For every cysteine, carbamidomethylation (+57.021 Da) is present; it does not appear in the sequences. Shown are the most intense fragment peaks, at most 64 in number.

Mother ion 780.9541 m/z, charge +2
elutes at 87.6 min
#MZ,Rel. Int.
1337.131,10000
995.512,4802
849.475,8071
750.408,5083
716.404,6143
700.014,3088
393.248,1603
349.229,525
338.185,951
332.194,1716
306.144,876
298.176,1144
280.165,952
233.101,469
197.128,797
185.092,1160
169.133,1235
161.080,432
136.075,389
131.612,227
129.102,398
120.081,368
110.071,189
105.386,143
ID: TTVPVTIVTGFLGAGK [0.60] / other [0.40]
Labelled peaks: 849.475 = y9, 750.408 = y8, 332.194 = y4, 185.092 = b2-H2O, 298.176 = TVP internal, 280.165 = TVP-H2O internal, 306.144 = TGF internal, 129.102 = y1-H2O, 120.081 = imm. F

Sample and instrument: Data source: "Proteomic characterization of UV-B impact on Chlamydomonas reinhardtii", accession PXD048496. In terms of species, the sample is from Chlamydomonas reinhardtii. Sample conditions: material: cells, membrane-enriched pellet; treatment: UV-B; time: 16 h; medium: High Salt Medium. The protein sample was treated with trypsin for digestion. The measurements were made on Q Exactive HF.